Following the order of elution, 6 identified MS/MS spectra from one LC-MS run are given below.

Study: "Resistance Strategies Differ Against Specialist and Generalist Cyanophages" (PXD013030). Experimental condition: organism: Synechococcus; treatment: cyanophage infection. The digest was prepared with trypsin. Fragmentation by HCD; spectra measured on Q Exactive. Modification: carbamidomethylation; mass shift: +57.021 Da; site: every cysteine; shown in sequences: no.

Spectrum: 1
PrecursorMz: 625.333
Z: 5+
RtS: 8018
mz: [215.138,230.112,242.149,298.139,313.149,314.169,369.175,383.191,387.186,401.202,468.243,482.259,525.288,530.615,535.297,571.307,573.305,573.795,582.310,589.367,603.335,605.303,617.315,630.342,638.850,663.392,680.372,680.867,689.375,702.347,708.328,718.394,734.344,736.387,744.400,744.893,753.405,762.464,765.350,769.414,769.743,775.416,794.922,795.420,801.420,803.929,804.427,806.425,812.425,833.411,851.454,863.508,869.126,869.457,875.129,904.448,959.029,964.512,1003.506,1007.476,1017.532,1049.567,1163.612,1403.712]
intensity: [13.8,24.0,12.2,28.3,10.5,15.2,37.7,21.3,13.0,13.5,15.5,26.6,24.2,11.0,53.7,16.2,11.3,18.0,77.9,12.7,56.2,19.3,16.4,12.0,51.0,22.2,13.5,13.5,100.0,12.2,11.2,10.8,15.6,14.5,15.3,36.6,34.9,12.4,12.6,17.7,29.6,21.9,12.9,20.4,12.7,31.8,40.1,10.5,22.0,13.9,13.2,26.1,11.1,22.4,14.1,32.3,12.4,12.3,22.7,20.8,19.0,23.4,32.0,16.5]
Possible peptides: {"AIESVAVEPSHSPVITQTINGETVKPGPHK": "99%"}
Modifications: none; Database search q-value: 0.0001
Interpreted peaks: y5 535.297, y6 663.392, y7 762.464, y8 863.508, y10 1049.567, y10(2+) 525.288, y11 1163.612, y11(2+) 582.310, y12(2+) 638.850, y13(2+) 689.375, y14(2+) 753.405, y15(2+) 803.929, y22(3+) 775.416, y24(3+) 851.454, y25(3+) 875.129, b3 314.169, b4 401.202, b6 571.307, b14 1403.712, y11-18(2+) 573.305, y11-17(2+) 573.795, y12-17(2+) 630.342, y13-18(2+) 680.372, y13-17(2+) 680.867, y14-18(2+) 744.400, y14-17(2+) 744.893, y15-18(2+) 794.922, y15-17(2+) 795.420, b4-18 383.191, b5-18 482.259, int. IT 215.138, int. TQ 230.112, int. ESVA 387.186, int. PSHSPV 605.303, y15(2+) M+1 804.427

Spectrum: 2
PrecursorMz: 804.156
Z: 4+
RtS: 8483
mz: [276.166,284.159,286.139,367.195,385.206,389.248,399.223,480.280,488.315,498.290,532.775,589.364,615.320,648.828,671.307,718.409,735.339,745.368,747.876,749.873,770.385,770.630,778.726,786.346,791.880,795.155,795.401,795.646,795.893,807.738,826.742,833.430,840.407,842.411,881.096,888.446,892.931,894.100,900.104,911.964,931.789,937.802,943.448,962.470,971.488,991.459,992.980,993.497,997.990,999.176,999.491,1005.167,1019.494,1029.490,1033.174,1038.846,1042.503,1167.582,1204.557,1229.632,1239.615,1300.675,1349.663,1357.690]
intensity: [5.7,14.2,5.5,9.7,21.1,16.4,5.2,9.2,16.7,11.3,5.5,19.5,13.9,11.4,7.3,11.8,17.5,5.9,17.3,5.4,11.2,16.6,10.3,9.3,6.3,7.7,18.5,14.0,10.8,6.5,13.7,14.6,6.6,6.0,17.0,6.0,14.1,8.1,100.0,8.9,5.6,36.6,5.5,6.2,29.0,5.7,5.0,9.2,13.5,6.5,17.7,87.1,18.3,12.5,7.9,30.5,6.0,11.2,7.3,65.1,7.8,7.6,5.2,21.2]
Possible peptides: {"VTTTIGYGSPNKGDTAGVHGAPLGEDETVLTR": "99%"}
Modifications: none; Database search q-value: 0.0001
Interpreted peaks: y2 276.166, y3 389.248, y4 488.315, y5 589.364, y6 718.409, y7 833.430, y8 962.470, y9 1019.494, y11 1229.632, y11(2+) 615.320, y12 1300.675, y13 1357.690, y14(2+) 747.876, y18(2+) 911.964, y20(2+) 997.990, y23(2+) 1167.582, y23(3+) 778.726, y24(3+) 807.738, y25(2+) 1239.615, y25(3+) 826.742, y26(3+) 881.096, y27(2+) 1349.663, y27(3+) 900.104, y28(3+) 937.802, y29(3+) 971.488, y30(3+) 1005.167, y31(3+) 1038.846, b21(2+) 992.980, b3-18 284.159, b4-18 385.206, b5-18 498.290

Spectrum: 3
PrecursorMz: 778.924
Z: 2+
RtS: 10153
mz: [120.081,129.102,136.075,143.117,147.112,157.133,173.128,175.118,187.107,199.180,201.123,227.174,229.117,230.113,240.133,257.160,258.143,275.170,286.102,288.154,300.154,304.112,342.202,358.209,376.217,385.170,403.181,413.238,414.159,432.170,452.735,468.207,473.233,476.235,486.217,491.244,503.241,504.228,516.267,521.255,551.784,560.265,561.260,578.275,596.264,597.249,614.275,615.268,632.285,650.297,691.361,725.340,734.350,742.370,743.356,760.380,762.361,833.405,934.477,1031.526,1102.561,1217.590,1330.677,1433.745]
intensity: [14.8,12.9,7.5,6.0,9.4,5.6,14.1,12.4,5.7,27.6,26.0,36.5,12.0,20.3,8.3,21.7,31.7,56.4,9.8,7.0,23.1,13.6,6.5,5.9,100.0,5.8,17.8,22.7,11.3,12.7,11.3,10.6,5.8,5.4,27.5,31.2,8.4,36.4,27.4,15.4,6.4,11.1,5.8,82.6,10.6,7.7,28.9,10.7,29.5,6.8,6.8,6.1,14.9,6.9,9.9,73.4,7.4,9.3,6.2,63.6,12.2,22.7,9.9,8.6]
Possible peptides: {"ILIDAPCSGLGTLAR": "90%"}
Modifications: only the fixed ones; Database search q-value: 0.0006
Interpreted peaks: y1 175.118, y9 934.477, y10 1031.526, y10(2+) 516.267, y11 1102.561, y11(2+) 551.784, y12 1217.590, y13 1330.677, b2 227.174, a2 199.180

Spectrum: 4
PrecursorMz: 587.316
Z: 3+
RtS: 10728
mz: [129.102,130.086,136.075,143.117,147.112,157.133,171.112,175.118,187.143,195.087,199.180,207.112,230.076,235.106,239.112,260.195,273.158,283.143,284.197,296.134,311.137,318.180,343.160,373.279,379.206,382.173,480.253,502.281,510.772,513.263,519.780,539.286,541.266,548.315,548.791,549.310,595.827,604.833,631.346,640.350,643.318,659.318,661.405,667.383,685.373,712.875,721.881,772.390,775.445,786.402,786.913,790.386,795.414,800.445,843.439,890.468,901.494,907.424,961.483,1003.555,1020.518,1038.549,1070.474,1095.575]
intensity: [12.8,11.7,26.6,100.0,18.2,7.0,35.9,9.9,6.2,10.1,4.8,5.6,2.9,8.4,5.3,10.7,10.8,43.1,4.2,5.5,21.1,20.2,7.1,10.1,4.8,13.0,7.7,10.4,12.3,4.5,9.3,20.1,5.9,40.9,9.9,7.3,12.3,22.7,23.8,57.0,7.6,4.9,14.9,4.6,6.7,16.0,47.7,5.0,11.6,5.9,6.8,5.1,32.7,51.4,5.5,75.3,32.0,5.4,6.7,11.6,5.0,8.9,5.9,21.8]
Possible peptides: {"GLFYAIGHTPNTDLLK": "99%"}
Modifications: none; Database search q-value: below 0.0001
Interpreted peaks: y1 147.112, y2 260.195, y3 373.279, y3(2+) 187.143, y7 800.445, y8 901.494, y9 1038.549, y9(2+) 519.780, y10 1095.575, y11(2+) 604.833, y12(2+) 640.350, y13(2+) 721.881, y14(2+) 795.414, b2 171.112, b3 318.180, y1-18 129.102, y1-17 130.086, y9-18(2+) 510.772, y10-18(2+) 539.286, y11-18(2+) 595.827, y12-18(2+) 631.346, y13-18(2+) 712.875, y15-17(2+) 843.439, a2 143.117, int. GH 195.087, int. YA-28 207.112, int. YA 235.106, int. HT 239.112, int. FY-28 283.143, int. GHT 296.134, int. FY 311.137, int. AIGH 379.206, int. FYA 382.173, imm Y 136.075

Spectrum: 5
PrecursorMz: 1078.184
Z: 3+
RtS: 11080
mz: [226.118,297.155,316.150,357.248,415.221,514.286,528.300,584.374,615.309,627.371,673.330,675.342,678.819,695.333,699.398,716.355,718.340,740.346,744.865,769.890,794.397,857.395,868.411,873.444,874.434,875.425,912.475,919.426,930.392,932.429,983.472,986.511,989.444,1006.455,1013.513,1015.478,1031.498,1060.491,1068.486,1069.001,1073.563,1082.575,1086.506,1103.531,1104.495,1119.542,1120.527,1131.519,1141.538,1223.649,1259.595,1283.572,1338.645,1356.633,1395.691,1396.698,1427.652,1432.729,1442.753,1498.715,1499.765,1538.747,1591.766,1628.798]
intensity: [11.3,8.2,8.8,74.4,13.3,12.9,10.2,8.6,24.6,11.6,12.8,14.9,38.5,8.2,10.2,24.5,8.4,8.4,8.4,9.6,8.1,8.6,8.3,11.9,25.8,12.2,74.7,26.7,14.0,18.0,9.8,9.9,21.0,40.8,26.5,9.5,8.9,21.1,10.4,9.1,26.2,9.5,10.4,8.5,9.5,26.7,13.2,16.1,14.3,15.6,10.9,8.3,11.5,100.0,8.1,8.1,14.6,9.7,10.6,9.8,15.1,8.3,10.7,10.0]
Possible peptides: {"QIEEAFGVSAAASAGVVM[Oxidation]AAPGAAAGGGGGEVAEEK": "90%"}
Modifications: oxidation on M18; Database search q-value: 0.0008
Interpreted peaks: y9 875.425, y10 932.429, y11 989.444, y12 1060.491, y13 1131.519, y15 1259.595, y16 1356.633, y16(2+) 678.819, y17 1427.652, y18 1498.715, b6 718.340, b8 874.434, b11 1103.531, y16-18 1338.645, b8-17 857.395, b10-17 1015.478, b11-17 1086.506, int. APG 226.118, int. AAPG 297.155

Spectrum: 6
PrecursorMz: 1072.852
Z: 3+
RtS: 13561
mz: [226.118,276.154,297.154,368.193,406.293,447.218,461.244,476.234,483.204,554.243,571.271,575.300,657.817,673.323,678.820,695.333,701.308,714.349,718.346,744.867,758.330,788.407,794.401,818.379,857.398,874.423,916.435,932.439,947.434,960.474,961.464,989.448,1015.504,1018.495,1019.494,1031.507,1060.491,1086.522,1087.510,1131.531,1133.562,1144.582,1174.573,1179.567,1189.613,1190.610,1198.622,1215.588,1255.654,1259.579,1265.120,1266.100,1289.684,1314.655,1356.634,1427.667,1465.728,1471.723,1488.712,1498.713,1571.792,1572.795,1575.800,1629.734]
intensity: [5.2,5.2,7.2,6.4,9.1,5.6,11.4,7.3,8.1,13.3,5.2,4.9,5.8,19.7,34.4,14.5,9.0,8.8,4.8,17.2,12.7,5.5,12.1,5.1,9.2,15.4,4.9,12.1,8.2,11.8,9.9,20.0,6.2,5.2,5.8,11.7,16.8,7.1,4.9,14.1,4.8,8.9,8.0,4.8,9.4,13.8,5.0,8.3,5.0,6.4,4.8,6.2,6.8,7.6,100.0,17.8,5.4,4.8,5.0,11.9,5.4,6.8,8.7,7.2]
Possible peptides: {"QIEEAFGVSAAASAGVVMAAPGAAAGGGGGEVAEEK": "99%"}
Modifications: none; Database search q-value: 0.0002
Interpreted peaks: y2 276.154, y4 476.234, y5 575.300, y8 818.379, y10 932.439, y11 989.448, y12 1060.491, y13 1131.531, y15 1259.579, y16 1356.634, y16(2+) 678.820, y17 1427.667, y17(2+) 714.349, y18 1498.713, y19 1629.734, b5 571.271, b6 718.346, b8 874.423, b9 961.464, b12 1174.573, b16 1488.712, b4-17 483.204, b5-17 554.243, b6-17 701.308, b7-17 758.330, b8-17 857.398, b11-17 1086.522, b14-18 1314.655, b16-17 1471.723, int. APG 226.118, int. AAPG 297.154, int. PGAAA 368.193